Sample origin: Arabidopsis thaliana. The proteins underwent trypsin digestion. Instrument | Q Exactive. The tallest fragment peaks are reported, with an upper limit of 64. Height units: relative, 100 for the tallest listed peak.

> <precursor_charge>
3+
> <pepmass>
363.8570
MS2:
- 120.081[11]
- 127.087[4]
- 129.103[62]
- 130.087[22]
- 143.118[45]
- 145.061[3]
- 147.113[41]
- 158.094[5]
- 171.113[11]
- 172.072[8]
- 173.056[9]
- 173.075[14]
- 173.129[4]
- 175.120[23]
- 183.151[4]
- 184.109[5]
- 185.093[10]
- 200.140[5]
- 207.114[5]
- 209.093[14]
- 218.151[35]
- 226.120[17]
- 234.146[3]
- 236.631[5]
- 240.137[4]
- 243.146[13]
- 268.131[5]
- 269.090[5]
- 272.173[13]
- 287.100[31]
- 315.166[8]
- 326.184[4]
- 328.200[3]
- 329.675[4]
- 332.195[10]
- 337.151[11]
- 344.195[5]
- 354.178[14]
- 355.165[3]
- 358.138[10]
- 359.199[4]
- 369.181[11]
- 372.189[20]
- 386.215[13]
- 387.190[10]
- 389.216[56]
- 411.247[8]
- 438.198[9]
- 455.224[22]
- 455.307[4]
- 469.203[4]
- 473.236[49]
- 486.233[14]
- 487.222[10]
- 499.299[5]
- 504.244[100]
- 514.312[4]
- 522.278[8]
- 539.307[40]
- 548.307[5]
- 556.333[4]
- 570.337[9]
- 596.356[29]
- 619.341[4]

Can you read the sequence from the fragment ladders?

The precursor m/z of 363.8570 at charge 3+ translates to a neutral mass of 1088.549 Da.

The y ladder begins at 19.018 (water plus a proton) and is read from the C-terminus:
y1 147.113: +128.095 = K
y2 218.151: +71.038 = A
y3 332.195: +114.044 = N
y4 389.216: +57.021 = G
y5 504.244: +115.028 = D
Final y -> MH+: 585.31 = an unread stretch

The b ladder begins at 1.007 (a proton) and is read from the N-terminus:
b2 243.146: +242.139 = a gap consistent with E + L/I, or K + N
b3 372.189: +129.043 = E
b4 473.236: +101.047 = T

Joining the ladders at b 473.236 and y 504.244: 113.08 = L/I

What the steps support is {242.139}ETLDGNAK; they leave the rest open. L stands for leucine or isoleucine, which have the same mass.

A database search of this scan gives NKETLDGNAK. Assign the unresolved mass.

- NK: calculated 242.138, observed 242.139
Peptide mass: 1088.546 Da (calculated).

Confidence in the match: 99%
Marked peaks:
  129.103 y(1)-H2O
  130.087 y(1)-NH3
  145.061 DG-CO internal
  147.113 y(1)
  172.072 GN internal
  173.056 DG internal
  200.140 y(2)-H2O
  218.151 y(2)
  226.120 b(2)-NH3
  243.146 b(2)
  287.100 DGN internal
  315.166 y(3)-NH3
  332.195 y(3)
  344.195 a(3)
  354.178 b(3)-H2O
  355.165 b(3)-NH3
  358.138 DGNA internal
  372.189 b(3)
  387.190 TLDG internal
  389.216 y(4)
  455.224 b(4)-H2O
  473.236 b(4)
  486.233 y(5)-H2O
  487.222 y(5)-NH3
  504.244 y(5)